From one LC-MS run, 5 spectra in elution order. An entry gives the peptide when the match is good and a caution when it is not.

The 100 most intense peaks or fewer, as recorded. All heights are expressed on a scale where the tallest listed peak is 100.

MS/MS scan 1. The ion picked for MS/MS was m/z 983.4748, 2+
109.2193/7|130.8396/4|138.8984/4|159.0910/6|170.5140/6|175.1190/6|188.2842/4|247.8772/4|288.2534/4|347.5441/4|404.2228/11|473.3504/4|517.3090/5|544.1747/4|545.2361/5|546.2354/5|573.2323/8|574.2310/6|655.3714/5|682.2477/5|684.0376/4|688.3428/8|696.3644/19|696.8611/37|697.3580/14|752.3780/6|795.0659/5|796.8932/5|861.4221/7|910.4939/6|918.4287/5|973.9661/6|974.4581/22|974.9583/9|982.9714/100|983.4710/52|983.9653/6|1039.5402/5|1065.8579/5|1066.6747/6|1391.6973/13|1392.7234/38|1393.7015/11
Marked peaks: y1+ +R (175.1190) | y3+ +QT (404.2228) | y4+ +L (517.3090) | y7+ +QQH (910.4939) | y11+ (1391.6973) | y11++ (696.3644) | b5+ (573.2323) | y12-NH3++ (752.3780) | a5+ (545.2361) | prec-NH3++ (973.9661) | Imm-W (159.0910) | a5+ M+1 (546.2354) | b5+ M+1 (574.2310) | y11++ M+1 (696.8611) | y11++ M+2 (697.3580)
Putative IDs:
1. WGEAEPQQQQQHLQTR selected as M+2 (0.85)
2. another sequence or form (0.15)
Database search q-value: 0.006; From protein: TBCC domain-containing protein 1 (AXG93_3661s1320, A0A176VKM6)

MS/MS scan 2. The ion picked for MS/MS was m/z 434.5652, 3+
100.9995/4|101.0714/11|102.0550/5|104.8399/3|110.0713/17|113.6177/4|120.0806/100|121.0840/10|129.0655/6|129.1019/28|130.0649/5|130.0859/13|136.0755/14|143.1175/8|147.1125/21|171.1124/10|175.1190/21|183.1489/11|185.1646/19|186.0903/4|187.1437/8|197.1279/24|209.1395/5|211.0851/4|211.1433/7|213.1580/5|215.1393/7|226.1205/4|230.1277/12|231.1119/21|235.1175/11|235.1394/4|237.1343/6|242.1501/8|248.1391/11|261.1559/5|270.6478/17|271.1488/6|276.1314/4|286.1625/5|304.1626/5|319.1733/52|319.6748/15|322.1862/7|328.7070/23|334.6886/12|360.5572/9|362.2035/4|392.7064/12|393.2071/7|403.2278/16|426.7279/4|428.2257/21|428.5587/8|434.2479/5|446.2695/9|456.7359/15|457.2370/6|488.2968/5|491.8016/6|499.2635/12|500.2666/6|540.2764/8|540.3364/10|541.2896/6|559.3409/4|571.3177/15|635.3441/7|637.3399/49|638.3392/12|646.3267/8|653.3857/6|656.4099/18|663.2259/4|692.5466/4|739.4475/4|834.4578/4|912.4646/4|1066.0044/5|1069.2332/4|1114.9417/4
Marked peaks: y1+ +R (175.1190) | y2+ +E (304.1626) | y3+ +V (403.2278) | y4++ +H (270.6478) | y5+ +P (637.3399) | y5++ (319.1733) | y6++ +F (392.7064) | y7++ +A (428.2257) | y8+ +G (912.4646) | y8++ (456.7359) | b2+ +QF (276.1314) | b9++ (499.2635) | b6-H2O+ (646.3267) | a1+ (101.0714) | a2+ (248.1391) | int. GA (129.0655) | int. LG-CO (143.1175) | int. LG (171.1124) | int. HV-CO (209.1395) | int. PH (235.1175) | int. HV (237.1343) | int. LGA (242.1501) | Imm-E (102.0550) | Imm-H (110.0713) | Imm-F (120.0806) | Imm-F M+1 (121.0840) | y4++ M+1 (271.1488) | y5++ M+1 (319.6748) | y6++ M+1 (393.2071) | y8++ M+1 (457.2370) | y5+ M+1 (638.3392)
Putative IDs:
1. QFLGAFPHVER selected as M+1 (0.99)
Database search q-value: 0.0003

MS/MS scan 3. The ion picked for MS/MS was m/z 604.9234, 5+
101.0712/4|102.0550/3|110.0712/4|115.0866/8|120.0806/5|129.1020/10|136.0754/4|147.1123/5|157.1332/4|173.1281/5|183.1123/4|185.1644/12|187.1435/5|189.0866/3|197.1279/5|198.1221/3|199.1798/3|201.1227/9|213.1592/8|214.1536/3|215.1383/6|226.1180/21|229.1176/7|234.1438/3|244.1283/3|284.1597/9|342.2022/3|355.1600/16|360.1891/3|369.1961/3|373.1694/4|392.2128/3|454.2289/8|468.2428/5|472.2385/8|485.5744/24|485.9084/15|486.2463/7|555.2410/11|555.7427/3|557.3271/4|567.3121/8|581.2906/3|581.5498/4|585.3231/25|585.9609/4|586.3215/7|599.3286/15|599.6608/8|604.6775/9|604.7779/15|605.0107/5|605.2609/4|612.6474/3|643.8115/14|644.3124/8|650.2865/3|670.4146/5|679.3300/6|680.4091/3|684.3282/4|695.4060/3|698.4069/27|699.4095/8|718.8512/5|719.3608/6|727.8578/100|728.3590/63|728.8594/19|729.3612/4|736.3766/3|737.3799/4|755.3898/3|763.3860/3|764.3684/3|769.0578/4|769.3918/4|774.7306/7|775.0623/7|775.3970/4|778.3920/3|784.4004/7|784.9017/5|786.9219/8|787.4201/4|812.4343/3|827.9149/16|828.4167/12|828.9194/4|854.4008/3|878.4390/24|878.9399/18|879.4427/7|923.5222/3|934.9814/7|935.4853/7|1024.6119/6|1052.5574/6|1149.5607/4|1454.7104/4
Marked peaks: y1+ +K (147.1123) | y2+ +S (234.1438) | y4+ +AS (392.2128) | y7+ +KEE (778.3920) | y10+ +EEI (1149.5607) | y11++ +H (643.8115) | y12++ +A (679.3300) | y13+ +P (1454.7104) | y13++ (727.8578) | y13+++ (485.5744) | y14++ +I (784.4004) | y15++ +S (827.9149) | y16++ +T (878.4390) | y16+++ (585.9609) | y17++ +I (934.9814) | y21+++ (774.7306) | b2+ +DK (244.1283) | b3+ +E (373.1694) | b4+ +V (472.2385) | b5+ +I (585.3231) | b6+ +L (698.4069) | b8+ +PQ (923.5222) | b9+ +E (1052.5574) | y1-H2O+ (129.1020) | y13-H2O++ (718.8512) | b2-H2O+ (226.1180) | b3-H2O+ (355.1600) | b4-H2O+ (454.2289) | b5-H2O+ (567.3121) | b5-H2O++ (284.1597) | a5+ (557.3271) | a6+ (670.4146) | int. SI-CO (173.1281) | int. SI-H2O (183.1123) | int. VI-CO (185.1644) | int. IT-CO (187.1435) | int. TS (189.0866) | int. IT-H2O (197.1279) | int. SI (201.1227) | int. VI (213.1592) | int. IT (215.1383) | int. EV (229.1176) | int. EVI (342.2022) | int. LPQE (468.2428) | Imm-Q (101.0712) | Imm-E (102.0550) | Imm-H (110.0712) | y13+++ M+1 (485.9084) | y13+++ M+2 (486.2463) | b5+ M+1 (586.3215) | y11++ M+1 (644.3124) | b6+ M+1 (699.4095) | y13++ M+1 (728.3590) | y13++ M+2 (728.8594) | y13++ M+3 (729.3612) | y21+++ M+1 (775.0623) | y21+++ M+2 (775.3970) | y14++ M+1 (784.9017) | y15++ M+1 (828.4167) | y15++ M+2 (828.9194) | y16++ M+1 (878.9399) | y16++ M+2 (879.4427) | y17++ M+1 (935.4853)
Putative IDs:
1. DKEVILPQEVITSIPAHEEIKEEASSK selected as M+1 (0.99)
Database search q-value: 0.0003; From protein: Uncharacterized protein (MARPO_0081s0068, A0A2R6WKH0)

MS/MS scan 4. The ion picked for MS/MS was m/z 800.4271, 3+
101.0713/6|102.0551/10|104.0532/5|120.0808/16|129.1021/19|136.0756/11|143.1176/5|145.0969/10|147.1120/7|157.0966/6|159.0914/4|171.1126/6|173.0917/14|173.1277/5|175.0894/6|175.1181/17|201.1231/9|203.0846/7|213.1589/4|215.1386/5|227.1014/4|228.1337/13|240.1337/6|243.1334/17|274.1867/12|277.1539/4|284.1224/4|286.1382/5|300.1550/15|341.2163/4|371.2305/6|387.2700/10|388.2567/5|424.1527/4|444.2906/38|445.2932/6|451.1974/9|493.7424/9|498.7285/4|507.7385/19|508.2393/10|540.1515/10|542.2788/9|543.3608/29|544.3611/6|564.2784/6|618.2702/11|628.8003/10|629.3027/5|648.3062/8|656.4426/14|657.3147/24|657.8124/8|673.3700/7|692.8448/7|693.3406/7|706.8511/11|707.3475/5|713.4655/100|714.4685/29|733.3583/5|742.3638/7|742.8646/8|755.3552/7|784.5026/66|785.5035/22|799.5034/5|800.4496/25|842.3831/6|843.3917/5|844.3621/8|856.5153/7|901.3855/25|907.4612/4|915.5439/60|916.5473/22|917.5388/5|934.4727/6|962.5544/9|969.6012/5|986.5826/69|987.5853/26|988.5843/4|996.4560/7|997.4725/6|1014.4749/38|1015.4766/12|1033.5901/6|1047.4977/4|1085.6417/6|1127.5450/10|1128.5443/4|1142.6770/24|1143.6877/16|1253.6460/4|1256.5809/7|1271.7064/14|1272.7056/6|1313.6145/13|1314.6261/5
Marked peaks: y1+ +R (175.1181) | y2+ +V (274.1867) | y3+ +I (387.2700) | y4+ +G (444.2906) | y5+ +V (543.3608) | y6+ +L (656.4426) | y7+ +G (713.4655) | y8+ +A (784.5026) | y9+ +M (915.5439) | y10+ +A (986.5826) | y11+ +V (1085.6417) | y12+ +G (1142.6770) | y13+ +E (1271.7064) | b2+ +TA (173.0917) | b6+ (618.2702) | b8+ +PE (844.3621) | b9+ +G (901.3855) | b9++ (451.1974) | b10+ +L (1014.4749) | b10++ (507.7385) | b11+ +L (1127.5450) | b11++ (564.2784) | b12+ +E (1256.5809) | b12++ (628.8003) | b13+ +G (1313.6145) | b13++ (657.3147) | b14++ +V (706.8511) | b15++ +A (742.3638) | b10-H2O+ (996.4560) | b10-H2O++ (498.7285) | b13-H2O++ (648.3062) | b15-H2O++ (733.3583) | a2+ (145.0969) | int. GV-CO (129.1021) | int. GL-CO (143.1176) | int. GV (157.0966) | int. GL (171.1126) | int. AM-CO (175.0894) | int. AM (203.0846) | int. LV (213.1589) | int. LE-CO (215.1386) | int. PE (227.1014) | int. GVA (228.1337) | int. LE (243.1334) | int. PEG (284.1224) | int. EGV (286.1382) | int. EGL (300.1550) | int. AGLV (341.2163) | Imm-E (102.0551) | Imm-M (104.0532) | y4+ M+1 (445.2932) | b10++ M+1 (508.2393) | y5+ M+1 (544.3611) | b12++ M+1 (629.3027) | b13++ M+1 (657.8124) | b14++ M+1 (707.3475) | y7+ M+1 (714.4685) | b15++ M+1 (742.8646) | y8+ M+1 (785.5035) | y9+ M+1 (916.5473) | y10+ M+1 (987.5853) | y10+ M+2 (988.5843) | b10+ M+1 (1015.4766) | b11+ M+1 (1128.5443) | y12+ M+1 (1143.6877) | y13+ M+1 (1272.7056) | b13+ M+1 (1314.6261)
Putative IDs:
1. TASKDDPEGLLEGVAMAGLVGIVR selected as M+1 (0.99)
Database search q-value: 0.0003

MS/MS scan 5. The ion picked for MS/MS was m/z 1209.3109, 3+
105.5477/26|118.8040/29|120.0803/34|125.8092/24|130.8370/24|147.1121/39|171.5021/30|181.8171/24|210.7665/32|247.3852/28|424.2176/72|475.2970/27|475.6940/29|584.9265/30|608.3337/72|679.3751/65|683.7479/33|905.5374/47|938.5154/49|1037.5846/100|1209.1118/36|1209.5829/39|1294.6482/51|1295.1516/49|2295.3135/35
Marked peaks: y1+ +K (147.1121) | y4+ +GGY (424.2176) | y6+ +AI (608.3337) | y7+ +A (679.3751) | y9+ +LL (905.5374) | y25++ (1294.6482) | b11+ (938.5154) | b12+ +V (1037.5846) | y25++ M+1 (1295.1516)
Putative IDs:
1. LVGGAALDALGVPLPDDTLASC[+57.0215]LESNAVLLAAIGGYK selected as M+1 (0.60)
2. another sequence or form (0.40)

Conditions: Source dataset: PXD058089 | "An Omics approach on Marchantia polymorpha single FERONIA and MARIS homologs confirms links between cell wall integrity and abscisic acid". The sample comes from Marchantia polymorpha. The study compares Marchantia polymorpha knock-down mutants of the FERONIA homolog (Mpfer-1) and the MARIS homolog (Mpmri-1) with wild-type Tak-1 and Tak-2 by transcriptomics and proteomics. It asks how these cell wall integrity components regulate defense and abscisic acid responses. Sample conditions: run type: fraction series; material: thallus with rhizoids; pooled conditions: Tak-1, Tak-2, Mpfer-1, Mpmri-1; extract: strong cation exchange fractionation; fraction: SCX fraction 8. Proteins were subjected to digestion with trypsin. Note that the data were acquired on Q Exactive Plus with HCD fragmentation.